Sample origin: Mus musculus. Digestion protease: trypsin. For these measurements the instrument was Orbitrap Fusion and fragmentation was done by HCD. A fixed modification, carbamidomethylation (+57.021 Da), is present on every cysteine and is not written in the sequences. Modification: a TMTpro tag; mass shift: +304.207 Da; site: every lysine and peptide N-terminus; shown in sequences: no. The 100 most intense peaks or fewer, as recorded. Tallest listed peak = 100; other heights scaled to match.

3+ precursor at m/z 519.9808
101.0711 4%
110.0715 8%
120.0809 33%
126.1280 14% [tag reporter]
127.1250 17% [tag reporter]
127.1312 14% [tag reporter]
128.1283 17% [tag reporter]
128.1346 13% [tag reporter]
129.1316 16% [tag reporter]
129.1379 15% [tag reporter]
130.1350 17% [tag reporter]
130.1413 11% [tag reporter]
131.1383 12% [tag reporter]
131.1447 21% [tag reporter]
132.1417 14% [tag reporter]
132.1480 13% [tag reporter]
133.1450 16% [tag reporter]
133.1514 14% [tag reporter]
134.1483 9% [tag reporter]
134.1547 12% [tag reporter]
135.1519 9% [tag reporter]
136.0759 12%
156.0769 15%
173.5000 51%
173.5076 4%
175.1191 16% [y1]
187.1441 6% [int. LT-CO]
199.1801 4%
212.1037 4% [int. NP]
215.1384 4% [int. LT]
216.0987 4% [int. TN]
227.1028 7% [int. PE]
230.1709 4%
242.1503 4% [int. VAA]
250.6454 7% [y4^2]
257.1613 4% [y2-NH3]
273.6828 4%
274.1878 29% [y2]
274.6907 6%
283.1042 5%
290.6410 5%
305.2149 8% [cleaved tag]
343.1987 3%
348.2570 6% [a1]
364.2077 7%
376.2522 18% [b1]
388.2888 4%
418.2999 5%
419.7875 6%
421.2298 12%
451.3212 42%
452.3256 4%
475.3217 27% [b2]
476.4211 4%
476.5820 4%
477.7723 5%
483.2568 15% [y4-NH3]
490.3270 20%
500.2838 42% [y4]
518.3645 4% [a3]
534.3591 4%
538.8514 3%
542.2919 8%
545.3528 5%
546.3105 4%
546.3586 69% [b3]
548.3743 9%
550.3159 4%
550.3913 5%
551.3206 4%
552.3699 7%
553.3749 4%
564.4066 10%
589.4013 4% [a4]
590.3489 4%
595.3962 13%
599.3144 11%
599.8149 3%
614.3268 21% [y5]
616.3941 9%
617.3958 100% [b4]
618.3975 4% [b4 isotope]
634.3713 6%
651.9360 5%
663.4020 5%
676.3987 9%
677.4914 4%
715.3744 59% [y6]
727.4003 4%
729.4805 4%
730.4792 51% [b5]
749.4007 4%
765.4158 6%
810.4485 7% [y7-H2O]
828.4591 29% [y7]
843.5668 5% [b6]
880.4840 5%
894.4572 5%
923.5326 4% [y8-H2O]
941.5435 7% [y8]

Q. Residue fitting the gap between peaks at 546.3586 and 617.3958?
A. For a gap of 71.0372, the match is alanine (A), with residue mass 71.0371.

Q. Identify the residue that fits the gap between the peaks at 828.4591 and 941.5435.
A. They sit 113.0844 apart, and that matches leucine or isoleucine (L/I) (residue mass 113.0841).

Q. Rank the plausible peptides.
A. AVAALLTNPEVR
Conf.: very strong
Competing matches: none

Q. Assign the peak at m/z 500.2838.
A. mz=500.2838; ion=y4; description=the last 4 residues (PEVR), charge 1+